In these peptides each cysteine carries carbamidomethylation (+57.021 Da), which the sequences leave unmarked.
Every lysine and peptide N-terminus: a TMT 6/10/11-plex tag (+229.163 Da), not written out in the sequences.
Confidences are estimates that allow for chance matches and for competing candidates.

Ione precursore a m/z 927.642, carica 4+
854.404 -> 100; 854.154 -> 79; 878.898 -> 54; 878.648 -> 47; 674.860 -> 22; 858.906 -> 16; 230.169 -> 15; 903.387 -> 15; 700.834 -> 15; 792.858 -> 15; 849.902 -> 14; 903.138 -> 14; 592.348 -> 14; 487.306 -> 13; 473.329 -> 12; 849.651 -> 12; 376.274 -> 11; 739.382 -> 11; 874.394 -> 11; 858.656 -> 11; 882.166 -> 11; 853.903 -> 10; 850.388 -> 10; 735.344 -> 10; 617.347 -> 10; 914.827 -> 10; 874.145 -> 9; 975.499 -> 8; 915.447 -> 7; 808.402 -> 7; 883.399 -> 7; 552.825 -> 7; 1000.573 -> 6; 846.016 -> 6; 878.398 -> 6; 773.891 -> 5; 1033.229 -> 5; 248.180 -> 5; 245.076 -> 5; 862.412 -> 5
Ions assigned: 376.274 y1; 592.348 y3; 700.834 y9++; 487.306 b5++; 552.825 b6++; 617.347 b7++; 674.860 b8++; 739.382 b9++; 735.344 y10-H3PO4++; 792.858 y11-H3PO4++; 773.891 b10-H3PO4++; 903.138 prec-H3PO4++++; 230.169 tag ion; 903.387 prec-H3PO4++++ isotope
Leading candidate: KVSAEMEDES[Phospho]S[Phospho]VDDS[Phospho]YRENMDSEK
Estimated confidence: 95%
Other contenders: none
Molecular formula: C134[13C]12H237N33[15N]3O65P3S2 | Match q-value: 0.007 | Organism: Danio rerio | Observed mass: 3706.539 Da | Order not shown by the fragments: K1-E5, S10-S15, Y16-D21, S22-E23

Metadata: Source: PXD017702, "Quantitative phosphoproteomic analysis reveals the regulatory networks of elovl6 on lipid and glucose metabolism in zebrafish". Sampled organism(s): Danio rerio. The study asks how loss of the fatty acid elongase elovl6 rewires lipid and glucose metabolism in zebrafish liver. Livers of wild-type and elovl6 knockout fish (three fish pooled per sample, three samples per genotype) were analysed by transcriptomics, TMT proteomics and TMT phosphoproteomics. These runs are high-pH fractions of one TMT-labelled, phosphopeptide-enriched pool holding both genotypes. Conditions of this sample: material: liver; extract: IMAC phosphopeptide enrichment; tmt mix: wild type and elovl6 knockout livers. The enzyme used for digestion was trypsin. Peptides were fragmented with HCD and the spectra were recorded on Q Exactive Plus.